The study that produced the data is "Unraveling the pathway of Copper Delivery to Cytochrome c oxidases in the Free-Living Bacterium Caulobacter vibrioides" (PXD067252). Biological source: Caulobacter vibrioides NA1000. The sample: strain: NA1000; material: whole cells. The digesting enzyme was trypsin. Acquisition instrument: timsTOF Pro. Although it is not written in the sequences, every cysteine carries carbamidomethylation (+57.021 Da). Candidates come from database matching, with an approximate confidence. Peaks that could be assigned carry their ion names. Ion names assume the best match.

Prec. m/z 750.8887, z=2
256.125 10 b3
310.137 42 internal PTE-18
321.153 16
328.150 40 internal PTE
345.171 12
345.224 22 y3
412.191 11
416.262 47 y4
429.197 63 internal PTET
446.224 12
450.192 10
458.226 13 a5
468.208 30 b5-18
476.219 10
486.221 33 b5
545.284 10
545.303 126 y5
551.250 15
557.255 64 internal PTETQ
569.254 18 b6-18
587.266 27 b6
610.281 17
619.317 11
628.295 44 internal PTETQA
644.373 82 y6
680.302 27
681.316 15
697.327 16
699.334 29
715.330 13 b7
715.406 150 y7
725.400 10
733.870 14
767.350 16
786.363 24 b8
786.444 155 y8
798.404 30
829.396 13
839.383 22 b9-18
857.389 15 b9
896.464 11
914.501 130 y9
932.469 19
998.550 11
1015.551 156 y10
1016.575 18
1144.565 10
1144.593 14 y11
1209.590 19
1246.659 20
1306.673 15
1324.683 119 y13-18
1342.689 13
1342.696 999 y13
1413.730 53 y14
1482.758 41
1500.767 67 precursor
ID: SAPTETQAAVEALGR (0.99)
Mods: none
Elemental formula: C62H105N19O24
Theoretical neutral mass: 1499.7580 Da
Precursor mass error: +3.2 ppm
Intensity explained: 84%
Backbone bonds with an ion: 12 of 14
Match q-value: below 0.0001
From protein: 2-dehydro-3-deoxy-D-gluconate 5-dehydrogenase (CCNA_01559, A0A0H3C8A2)
Order not shown by the fragments: L13-R15